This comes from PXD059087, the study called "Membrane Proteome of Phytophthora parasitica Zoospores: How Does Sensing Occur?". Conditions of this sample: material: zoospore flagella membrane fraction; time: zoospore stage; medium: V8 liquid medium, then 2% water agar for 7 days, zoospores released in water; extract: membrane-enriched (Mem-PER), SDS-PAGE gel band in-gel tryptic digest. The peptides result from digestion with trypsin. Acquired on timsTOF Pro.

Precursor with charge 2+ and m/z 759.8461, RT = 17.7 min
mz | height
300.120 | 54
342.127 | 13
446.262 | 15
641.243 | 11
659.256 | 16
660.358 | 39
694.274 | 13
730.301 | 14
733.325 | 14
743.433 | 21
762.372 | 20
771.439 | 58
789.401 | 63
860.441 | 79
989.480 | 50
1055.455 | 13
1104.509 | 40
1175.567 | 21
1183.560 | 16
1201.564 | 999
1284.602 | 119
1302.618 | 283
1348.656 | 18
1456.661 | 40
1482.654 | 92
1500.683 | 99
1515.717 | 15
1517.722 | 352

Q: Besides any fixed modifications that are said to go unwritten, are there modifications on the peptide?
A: No modification to report.

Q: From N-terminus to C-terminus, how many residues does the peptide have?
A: Number of residues: 14.

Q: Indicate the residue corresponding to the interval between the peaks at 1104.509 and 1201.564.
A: The observed gap, 97.055, agrees with the residue mass of proline (P), 97.053.

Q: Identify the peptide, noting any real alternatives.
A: DTTPDEAEDVEAVK
P(correct): 99%

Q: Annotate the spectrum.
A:
300.120,b3-H2O
446.262,y4
641.243,b6-H2O
659.256,b6
660.358,y6
789.401,y7
860.441,y8
989.480,y9
1104.509,y10
1183.560,y11-H2O
1201.564,y11
1284.602,y12-H2O
1302.618,y12